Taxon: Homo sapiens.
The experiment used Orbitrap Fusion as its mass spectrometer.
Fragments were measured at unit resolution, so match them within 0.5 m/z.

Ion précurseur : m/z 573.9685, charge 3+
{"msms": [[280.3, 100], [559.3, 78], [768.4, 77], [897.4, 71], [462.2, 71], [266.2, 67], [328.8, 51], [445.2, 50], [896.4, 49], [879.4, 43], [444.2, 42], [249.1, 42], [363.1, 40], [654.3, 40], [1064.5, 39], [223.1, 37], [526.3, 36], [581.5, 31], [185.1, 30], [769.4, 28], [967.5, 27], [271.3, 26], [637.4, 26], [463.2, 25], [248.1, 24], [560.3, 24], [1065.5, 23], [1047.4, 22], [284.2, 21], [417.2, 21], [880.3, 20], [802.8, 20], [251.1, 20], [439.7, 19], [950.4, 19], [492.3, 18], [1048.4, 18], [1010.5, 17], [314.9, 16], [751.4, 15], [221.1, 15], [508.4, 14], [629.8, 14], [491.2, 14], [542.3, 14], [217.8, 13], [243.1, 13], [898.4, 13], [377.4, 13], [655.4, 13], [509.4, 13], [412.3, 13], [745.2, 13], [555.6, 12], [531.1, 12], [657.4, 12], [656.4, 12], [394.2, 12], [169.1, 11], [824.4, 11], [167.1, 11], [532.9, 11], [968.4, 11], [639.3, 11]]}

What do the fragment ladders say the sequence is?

The precursor's neutral mass is 1718.884 Da, given m/z 573.9685 and charge 3+.

In the y series, reading runs from the C-terminus and begins at water plus a proton (19.018):
y 185.1: +166.1 = an open gap
y 284.2: +99.1 = V
y 412.3: +128.1 = K/Q
y 526.3: +114.0 = N
y 654.3: +128.0 = K/Q
y 768.4: +114.1 = N
y 896.4: +128.0 = K/Q
y 967.5: +71.1 = A
y 1064.5: +97.0 = P
Last y -> MH+ (whole peptide): 655.4 = an open gap

b series read N-terminus first; origin at a proton (1.007):
b 363.1: +362.1 = an open gap
b 462.2: +99.1 = V
b 559.3: +97.1 = P
b 824.4: +265.1 = maybe H + K/Q; order not shown

Between the cleavages of b 559.3 and y 1064.5, by the precursor mass: 97.1 = P

These singly charged ions give only part of the sequence: [gap 362.1]VPPPA(K/Q)N(K/Q)N(K/Q)V[gap 166.1].

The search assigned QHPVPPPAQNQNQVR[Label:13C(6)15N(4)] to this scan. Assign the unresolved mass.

Gap 362.1 -> QHP (362.170)
Gap 166.1 -> R[Label:13C(6)15N(4)] (166.109)
The whole peptide comes to 1718.884 Da, against 1718.884 measured.

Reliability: 0.99
Peak labels:
185.1 y1 +R[Label:13C(6)15N(4)]
284.2 y2 +V
412.3 y3 +Q
526.3 y4 +N
654.3 y5 +Q
768.4 y6 +N
896.4 y7 +Q
967.5 y8 +A
1064.5 y9 +P
532.9 y9^2
581.5 y10^2 +P
629.8 y11^2 +P
363.1 b3 +QHP
462.2 b4 +V
559.3 b5 +P
280.3 b5^2
328.8 b6^2 +P
377.4 b7^2 +P
824.4 b8 +A
167.1 y1-H2O
394.2 y3-H2O
751.4 y6-NH3
950.4 y8-NH3
248.1 b2-H2O
249.1 b2-NH3
444.2 b4-H2O
445.2 b4-NH3
542.3 b5-NH3
639.3 b6-NH3
266.2 b2 or y2-H2O
463.2 b4+i
560.3 b5+i
655.4 y5+i
769.4 y6+i
968.4 y8+i
1065.5 y9+i